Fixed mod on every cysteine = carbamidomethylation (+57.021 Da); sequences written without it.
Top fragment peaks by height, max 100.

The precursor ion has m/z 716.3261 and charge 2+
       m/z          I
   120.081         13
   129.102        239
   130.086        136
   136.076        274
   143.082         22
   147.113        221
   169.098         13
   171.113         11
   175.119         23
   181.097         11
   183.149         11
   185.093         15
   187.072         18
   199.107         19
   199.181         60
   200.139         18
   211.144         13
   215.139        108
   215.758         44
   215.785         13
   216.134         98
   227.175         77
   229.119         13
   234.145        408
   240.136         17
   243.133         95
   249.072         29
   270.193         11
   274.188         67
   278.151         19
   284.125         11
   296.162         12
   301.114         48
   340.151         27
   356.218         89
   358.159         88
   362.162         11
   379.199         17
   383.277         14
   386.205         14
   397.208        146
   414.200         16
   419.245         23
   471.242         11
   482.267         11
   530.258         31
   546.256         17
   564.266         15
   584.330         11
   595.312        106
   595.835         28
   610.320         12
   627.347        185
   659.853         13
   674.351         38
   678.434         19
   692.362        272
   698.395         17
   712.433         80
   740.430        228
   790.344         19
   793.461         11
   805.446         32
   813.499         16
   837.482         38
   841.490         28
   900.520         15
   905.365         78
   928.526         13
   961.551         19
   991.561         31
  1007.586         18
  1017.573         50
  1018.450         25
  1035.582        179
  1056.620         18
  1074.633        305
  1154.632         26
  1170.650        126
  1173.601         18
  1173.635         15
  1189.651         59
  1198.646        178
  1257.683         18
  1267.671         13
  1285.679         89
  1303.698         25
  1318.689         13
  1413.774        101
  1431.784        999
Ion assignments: 175.119 y1, 530.258 y4, 790.344 y6, 905.365 y7, 1018.450 y8, 187.072 b2, 301.114 b3, 414.200 b4, 386.205 a4
Best candidate: GENLIDMEPEER - 90%
Chemical formula: C58H94N16O24S
Mass error: +2.0 ppm
Share of listed intensity explained: 4%
Backbone bonds with an ion: 7 of 11
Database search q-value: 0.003
From protein: ABC transporter domain-containing protein (LOC100830659, I1H5U6)
Protein positions: 123-134
Organism: Brachypodium distachyon
Residues the ladder does not order: G1-E2, M7-E8, P9-E11

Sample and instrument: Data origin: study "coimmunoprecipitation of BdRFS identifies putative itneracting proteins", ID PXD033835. Sample source (organism): Brachypodium distachyon. Protein cleavage by trypsin. Instrument for these spectra: Q Exactive HF. Fragment peaks have been charge-reduced to 1+ wherever their charge could be determined.